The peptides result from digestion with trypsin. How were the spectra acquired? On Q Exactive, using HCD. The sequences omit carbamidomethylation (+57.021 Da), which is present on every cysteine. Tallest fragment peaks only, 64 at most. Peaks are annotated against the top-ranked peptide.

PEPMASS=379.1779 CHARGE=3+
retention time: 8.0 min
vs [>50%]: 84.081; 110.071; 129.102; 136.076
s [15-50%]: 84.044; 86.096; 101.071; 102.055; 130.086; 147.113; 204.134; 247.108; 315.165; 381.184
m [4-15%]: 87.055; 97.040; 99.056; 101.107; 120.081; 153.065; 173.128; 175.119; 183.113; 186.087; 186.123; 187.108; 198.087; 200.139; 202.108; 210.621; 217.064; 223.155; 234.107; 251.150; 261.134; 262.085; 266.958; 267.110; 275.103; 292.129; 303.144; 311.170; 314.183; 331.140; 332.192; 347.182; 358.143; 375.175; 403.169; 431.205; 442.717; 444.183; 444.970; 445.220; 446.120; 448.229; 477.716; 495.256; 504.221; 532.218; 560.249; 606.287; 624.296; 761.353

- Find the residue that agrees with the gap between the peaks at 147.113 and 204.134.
  Taking the difference yields 57.021, in agreement with glycine (G), residue mass 57.021.

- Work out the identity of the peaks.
  84.044 imm(E-H2O), 84.081 imm(K-NH3), 86.096 imm(L/I), 87.055 imm(N), 101.071 imm(Q), 101.107 imm(K), 102.055 imm(E), 110.071 imm(H), 129.102 y1-H2O, 130.086 y1-NH3, 136.076 imm(Y), 147.113 y1, 186.087 internal QG, 186.123 y2-H2O, 187.108 y2-NH3, 198.087 b2-CH4SO, 204.134 y2, 223.155 internal LH-CO, 251.150 internal LH, 262.085 b2, 267.110 internal HE, 292.129 internal YQ, 311.170 b3-CH4SO, 314.183 y3-H2O, 315.165 y3-NH3, 332.192 y3, 358.143 b3-NH3, 375.175 b3, 381.184 y6++, 448.229 b4-CH4SO, 495.256 y4, 606.287 y5-H2O, 624.296 y5, 761.353 y6

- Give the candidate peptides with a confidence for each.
  M(ox)NLHEYQGK (99%)

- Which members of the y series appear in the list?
  y1, y2, y3, y4, y5 and y6.

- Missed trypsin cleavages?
  It has none.

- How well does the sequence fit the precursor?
  Since the calculated m/z is 379.1782, the error works out to -0.8 ppm.

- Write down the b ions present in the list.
  b2 and b3.